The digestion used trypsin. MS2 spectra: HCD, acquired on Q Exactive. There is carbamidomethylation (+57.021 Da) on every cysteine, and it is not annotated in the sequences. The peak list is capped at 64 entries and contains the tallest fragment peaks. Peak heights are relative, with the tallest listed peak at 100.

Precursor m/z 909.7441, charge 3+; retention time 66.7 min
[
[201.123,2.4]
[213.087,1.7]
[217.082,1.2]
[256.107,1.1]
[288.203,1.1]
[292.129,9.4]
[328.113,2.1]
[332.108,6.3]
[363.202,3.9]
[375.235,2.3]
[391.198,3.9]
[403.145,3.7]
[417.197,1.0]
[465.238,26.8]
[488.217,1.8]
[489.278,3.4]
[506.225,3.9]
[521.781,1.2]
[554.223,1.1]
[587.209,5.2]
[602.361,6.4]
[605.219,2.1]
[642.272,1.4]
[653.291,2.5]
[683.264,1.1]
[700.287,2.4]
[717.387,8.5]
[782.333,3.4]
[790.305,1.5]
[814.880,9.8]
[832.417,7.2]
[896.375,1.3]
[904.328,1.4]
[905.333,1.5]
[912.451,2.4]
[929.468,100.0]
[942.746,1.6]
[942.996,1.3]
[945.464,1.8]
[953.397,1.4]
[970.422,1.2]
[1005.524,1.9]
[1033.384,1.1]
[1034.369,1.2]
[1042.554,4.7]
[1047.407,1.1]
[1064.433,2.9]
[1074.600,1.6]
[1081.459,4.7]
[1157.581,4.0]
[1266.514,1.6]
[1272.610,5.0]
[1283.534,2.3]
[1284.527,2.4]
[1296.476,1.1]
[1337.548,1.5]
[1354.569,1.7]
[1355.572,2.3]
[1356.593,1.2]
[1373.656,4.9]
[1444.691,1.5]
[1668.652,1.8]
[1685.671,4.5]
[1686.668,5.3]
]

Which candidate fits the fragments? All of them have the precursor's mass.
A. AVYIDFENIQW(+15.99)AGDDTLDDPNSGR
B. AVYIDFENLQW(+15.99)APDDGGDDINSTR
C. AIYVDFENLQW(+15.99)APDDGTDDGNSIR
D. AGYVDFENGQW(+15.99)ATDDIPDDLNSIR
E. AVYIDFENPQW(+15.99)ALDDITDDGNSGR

D - AGYVDFENGQW(+15.99)ATDDIPDDLNSIR. b and y ions with a match: 0 for A, 1 for B, 3 for C, 25 for D and 0 for E.

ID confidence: 90%
Matched peaks: 201.12 [internal SI]; 213.09 [internal PD]; 217.08 [internal TD]; 288.20 [y2]; 292.13 [b3]; 328.11 [internal PDD]; 332.11 [internal TDD]; 363.20 [a4]; 375.24 [y3]; 391.20 [b4]; 403.15 [internal ATDD]; 465.24 [y8 2+]; 488.22 [b5-H2O]; 489.28 [y4]; 506.23 [b5]; 521.78 [y9 2+]; 602.36 [y5]; 642.27 [internal PDDLNS]; 653.29 [b6]; 717.39 [y6]; 782.33 [b7]; 814.88 [y14-H2O 2+]; 832.42 [y7]; 896.38 [b8]; 912.45 [y8-NH3]; 929.47 [y8]; 953.40 [b9]; 1042.55 [y9]; 1064.43 [b10-NH3]; 1081.46 [b10]; 1157.58 [y10]; 1266.51 [b11-NH3]; 1272.61 [y11]; 1283.53 [b11]; 1284.53 [b11 13C]; 1337.55 [b12-NH3]; 1354.57 [b12]; 1355.57 [b12 13C]; 1373.66 [y12]; 1444.69 [y13]; 1668.65 [b15-NH3]; 1685.67 [b15]; 1686.67 [b15 13C]